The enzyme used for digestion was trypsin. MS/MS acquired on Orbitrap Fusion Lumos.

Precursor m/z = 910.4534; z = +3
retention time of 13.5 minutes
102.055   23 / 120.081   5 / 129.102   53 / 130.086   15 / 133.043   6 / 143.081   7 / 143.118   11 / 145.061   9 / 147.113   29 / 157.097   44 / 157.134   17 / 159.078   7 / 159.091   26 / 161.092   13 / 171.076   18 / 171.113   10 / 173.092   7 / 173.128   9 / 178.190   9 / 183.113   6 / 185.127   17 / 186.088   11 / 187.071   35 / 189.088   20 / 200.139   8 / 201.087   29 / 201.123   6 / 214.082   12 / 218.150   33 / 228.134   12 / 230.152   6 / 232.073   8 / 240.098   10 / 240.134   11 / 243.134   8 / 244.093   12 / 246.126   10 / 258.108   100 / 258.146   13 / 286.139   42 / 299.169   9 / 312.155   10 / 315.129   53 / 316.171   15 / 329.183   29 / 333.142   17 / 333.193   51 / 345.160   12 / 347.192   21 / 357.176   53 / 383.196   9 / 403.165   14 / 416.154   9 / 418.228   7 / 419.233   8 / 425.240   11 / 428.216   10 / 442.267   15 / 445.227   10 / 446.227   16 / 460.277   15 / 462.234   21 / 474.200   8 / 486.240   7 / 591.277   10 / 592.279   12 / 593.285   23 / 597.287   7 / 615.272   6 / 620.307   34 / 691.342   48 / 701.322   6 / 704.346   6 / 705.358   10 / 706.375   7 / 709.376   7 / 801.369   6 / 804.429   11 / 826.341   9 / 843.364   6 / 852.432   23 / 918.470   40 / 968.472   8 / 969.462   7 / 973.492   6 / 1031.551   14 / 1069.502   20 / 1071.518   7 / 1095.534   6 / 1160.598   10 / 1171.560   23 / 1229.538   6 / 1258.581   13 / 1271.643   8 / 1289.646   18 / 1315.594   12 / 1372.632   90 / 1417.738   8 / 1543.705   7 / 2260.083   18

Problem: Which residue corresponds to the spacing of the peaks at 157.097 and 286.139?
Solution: Gap of 129.042 observed, consistent with residue mass 129.043 for glutamate (E).

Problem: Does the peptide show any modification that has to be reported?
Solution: Yes, modified as follows: carbamidomethylation on C20.

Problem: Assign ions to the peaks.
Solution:
ion	m/z
y1 +K	147.113
y2 +A	218.150
y3 +E	347.192
y4 +I	460.277
y5 +C[Carbamidomethyl]	620.307
y6 +A	691.342
y7 +I	804.429
y8 +N	918.470
y9 +I	1031.551
y10 +E	1160.598
y11 +E	1289.646
y12 +K	1417.738
y12 2+	709.376
y16 2+	973.492
y19 +ANE	2260.083
b2 +VG	157.097
b3 +E	286.139
b4 +A	357.176
y1-NH3	130.086
y2-H2O	200.139
y2-NH3	201.123
y3-H2O	329.183
y4-H2O	442.267
a2	129.102
a3	258.146
internal-GEA-H2O	240.098
internal-GEA	258.108
internal-IAN	299.169
internal-ANE	315.129
internal-IAC[Carbamidomethyl]	345.160
internal-C[Carbamidomethyl]IE	403.165
internal-NWD	416.154
internal-IANE	428.216
internal-AC[Carbamidomethyl]IE	474.200
imm. E	102.055
imm. C(cam)	133.043
imm. W	159.091

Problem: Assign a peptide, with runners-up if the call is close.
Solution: {"VGEAIANENWDLKEEINIAC[Carbamidomethyl]IEAK": "99%"}

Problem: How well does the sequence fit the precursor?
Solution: The calculated m/z is 910.4532, so the error is +0.2 ppm.

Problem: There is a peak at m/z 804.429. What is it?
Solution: The peak at m/z 804.429 is y7: the last 7 residues (IACIEAK), charge 1+.

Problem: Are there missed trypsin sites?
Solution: 1, C-terminal to K13.